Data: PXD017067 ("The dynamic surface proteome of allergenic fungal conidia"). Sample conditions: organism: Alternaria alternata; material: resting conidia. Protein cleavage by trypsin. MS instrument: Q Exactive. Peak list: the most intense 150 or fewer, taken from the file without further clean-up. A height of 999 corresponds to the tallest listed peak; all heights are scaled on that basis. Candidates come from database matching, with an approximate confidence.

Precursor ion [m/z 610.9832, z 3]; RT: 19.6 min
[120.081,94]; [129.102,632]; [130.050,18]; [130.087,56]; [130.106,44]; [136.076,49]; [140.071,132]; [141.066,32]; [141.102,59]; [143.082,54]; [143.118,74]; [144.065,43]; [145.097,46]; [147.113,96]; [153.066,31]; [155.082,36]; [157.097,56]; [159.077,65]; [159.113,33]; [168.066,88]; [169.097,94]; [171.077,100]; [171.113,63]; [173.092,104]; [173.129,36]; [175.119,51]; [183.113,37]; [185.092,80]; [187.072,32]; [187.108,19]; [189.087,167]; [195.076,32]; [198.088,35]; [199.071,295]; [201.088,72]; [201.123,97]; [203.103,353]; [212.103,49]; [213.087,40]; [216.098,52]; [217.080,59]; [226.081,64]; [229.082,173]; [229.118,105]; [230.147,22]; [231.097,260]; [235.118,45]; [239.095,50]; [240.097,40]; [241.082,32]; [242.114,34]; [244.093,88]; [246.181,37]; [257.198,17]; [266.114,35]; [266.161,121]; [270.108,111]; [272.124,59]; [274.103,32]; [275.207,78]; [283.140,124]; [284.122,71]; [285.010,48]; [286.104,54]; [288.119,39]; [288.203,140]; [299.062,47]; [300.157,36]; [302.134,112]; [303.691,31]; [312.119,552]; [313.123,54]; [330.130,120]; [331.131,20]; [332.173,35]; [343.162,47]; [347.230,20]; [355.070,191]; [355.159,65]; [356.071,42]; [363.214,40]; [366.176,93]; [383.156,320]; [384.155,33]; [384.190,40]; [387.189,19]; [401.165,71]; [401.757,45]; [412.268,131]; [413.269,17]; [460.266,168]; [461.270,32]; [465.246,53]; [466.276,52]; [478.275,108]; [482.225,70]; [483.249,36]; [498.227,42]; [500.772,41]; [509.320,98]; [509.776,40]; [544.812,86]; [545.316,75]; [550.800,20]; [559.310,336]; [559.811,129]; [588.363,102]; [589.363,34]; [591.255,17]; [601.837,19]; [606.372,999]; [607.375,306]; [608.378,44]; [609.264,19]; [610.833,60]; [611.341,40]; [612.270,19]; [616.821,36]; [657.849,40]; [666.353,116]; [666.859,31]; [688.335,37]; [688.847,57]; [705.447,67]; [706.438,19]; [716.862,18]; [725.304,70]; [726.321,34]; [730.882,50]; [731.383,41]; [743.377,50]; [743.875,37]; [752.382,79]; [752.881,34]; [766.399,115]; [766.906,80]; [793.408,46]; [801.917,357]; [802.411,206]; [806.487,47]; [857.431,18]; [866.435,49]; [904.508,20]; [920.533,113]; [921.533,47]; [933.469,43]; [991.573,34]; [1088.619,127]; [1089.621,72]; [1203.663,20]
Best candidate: (+42.01)-ADTAVENPANTVPPHKK
Chance of being right: 99%
Monoisotopic mass: 1829.9272 Da | Share of listed intensity explained: 45% | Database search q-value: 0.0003 | From protein: 26S proteasome regulatory subunit 6B homolog (AA0117_g757, A0A177DVH9) | Observed mass: 1829.928 Da
What each peak is: 606.37: y5, 129.10: y1-H2O, 312.12: b3-H2O, 383.16: b4-H2O, 607.38: y5 13C, 229.08: b2, 460.27: int(PPHK), 412.27: y3, 1088.62: y10, 283.14: int(NPA), 330.13: b3, 666.35: y12²⁺, 920.53: y8, 302.13: a3, 270.11: int(DTA-H2O), 509.32: y4, 147.11: y1, 544.81: y10²⁺, 275.21: y2, 545.32: y10²⁺ 13C, 201.09: a2, 1089.62: y10 13C, 401.17: b4, 725.30: b7-H2O, 482.23: b5-H2O, 705.45: y6, 130.09: y1-NH3, 313.12: b3-H2O 13C, 806.49: y7, 921.53: y8 13C, 343.16: int(VEN), 608.38: y5 13C2, 130.11: y1-H2O 13C, 363.21: int(PHK), 384.19: int(PANT), 657.85: y12-NH3²⁺, 288.12: int(DTA), 300.16: int(AVE), 332.17: int(PPH), 991.57: y9, 461.27: int(PPHK) 13C, 303.69: y5²⁺, 666.86: y12²⁺ 13C, 331.13: b3 13C, 601.84: y11²⁺, 387.19: int(DTAV), 413.27: y3 13C, 257.20: y2-H2O